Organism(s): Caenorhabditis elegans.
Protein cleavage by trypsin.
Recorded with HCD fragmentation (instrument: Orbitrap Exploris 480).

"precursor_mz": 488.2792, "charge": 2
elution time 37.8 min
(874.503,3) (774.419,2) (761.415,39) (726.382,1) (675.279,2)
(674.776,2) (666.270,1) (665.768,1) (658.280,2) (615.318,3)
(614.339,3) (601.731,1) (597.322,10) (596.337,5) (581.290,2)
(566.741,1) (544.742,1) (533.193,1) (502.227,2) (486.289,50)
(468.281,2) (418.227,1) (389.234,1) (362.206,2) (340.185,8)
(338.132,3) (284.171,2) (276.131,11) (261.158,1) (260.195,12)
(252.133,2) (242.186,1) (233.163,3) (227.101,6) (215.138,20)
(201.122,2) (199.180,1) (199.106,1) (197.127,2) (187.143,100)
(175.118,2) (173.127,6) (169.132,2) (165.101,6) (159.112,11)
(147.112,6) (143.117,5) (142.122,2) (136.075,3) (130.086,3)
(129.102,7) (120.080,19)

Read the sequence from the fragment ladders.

A neutral mass of 974.544 Da follows from the precursor at m/z 488.2792 with charge 2+.

Take water plus a proton (19.018) as the start and read the y series from the C-terminus:
y1 147.112: +128.094 = K
y2 260.195: +113.083 = L/I
y3 389.234: +129.039 = E
y4 486.289: +97.055 = P
y6 761.415: +275.126 = a gap, perhaps F + Q, or K + M(+15.99)
y7 874.503: +113.088 = L/I
How far from the last y ion to MH+? 101.05 = T

b series | from N-terminus | start H+ (1.007):
b2 215.138: +214.131 = a gap, perhaps L/I + T
b3 362.206: +147.068 = F

Given the precursor mass, the b ion at 362.206 and the y ion at 486.289 break bonds that are 128.06 apart: Q

Matched peptide: TLFQPELK. Calculated mass: 974.544 Da. Telling L from I takes more than these masses.

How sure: 99%
Assignments: immonium F (120.080); y1-H2O (129.102); y1-NH3 (130.086); y1 (147.112); a2 (187.143); b2-H2O (197.127); internal PE-CO (199.106); b2 (215.138); internal PE (227.101); internal LF-CO (233.163); y2-H2O (242.186); y2 (260.195); internal LF (261.158); internal FQ (276.131); internal PEL (340.185); b3 (362.206); y3 (389.234); y4-H2O (468.281); y4 (486.289); internal FQPE (502.227); y5-H2O (596.337); y5-NH3 (597.322); y6 (761.415); y7 (874.503)